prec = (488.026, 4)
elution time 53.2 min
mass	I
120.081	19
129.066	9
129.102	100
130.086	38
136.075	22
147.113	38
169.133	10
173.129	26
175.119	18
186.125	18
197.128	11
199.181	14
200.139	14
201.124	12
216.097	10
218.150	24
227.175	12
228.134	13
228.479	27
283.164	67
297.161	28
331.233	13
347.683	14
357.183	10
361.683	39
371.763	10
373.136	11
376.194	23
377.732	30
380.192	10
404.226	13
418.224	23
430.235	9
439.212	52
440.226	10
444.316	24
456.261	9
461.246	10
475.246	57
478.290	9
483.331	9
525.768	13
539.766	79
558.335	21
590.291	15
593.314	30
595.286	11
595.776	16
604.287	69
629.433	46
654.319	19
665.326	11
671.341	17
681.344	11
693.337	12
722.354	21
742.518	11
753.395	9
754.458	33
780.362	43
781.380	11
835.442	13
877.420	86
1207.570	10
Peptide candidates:
- AERVHELNEEIGKLLAK - very high
Mods: none
Molecular formula: C85H145N25O27
Theoretical neutral mass: 1948.0742 Da
Matched intensity: 54%
Bonds covered: 13 of 16
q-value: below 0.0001
Protein match: Putative RNA-binding protein Luc7-like 2 (LUC7L2, Q9Y383)
Observed mass: 1948.075 Da
Order not fixed by the main ion series: A1-R3, G12-K13
Matched peaks: {"129.102": "y1-18", "539.766": "b9^2", "604.287": "b10^2", "475.246": "b8^2", "629.433": "y6", "361.683": "b6^2", "147.113": "y1", "130.086": "y1-17", "593.314": "b5", "297.161": "b5^2", "444.316": "y4", "218.150": "y2", "418.224": "b7^2", "722.354": "b6", "186.125": "internal GK", "595.776": "b10-17^2", "200.139": "y2-18", "199.181": "internal LL-28", "228.134": "internal LN", "331.233": "y3", "835.442": "b7", "201.124": "y2-17", "227.175": "internal LL", "742.518": "y7", "373.136": "internal NEE", "595.286": "b10-18^2", "371.763": "y7^2", "1207.570": "b10", "357.183": "b3", "456.261": "b4", "753.395": "b13^2"}
Further peaks fit a co-eluting peptide: LEHIDGVNLTVPVKAPSR/4 at m/z 487.03, with y1 175.119, b3 380.192, y5 558.335, b6 665.326, y7 754.458

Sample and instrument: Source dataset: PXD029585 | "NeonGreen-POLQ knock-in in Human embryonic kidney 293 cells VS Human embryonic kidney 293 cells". The specimen is from Homo sapiens. Sample details: strain: HEK-293T; material: nuclear extract; extract: mNeonGreen-Trap immunoprecipitation. The protein sample was treated with trypsin for digestion. Recorded with HCD fragmentation (instrument: Orbitrap Exploris 480).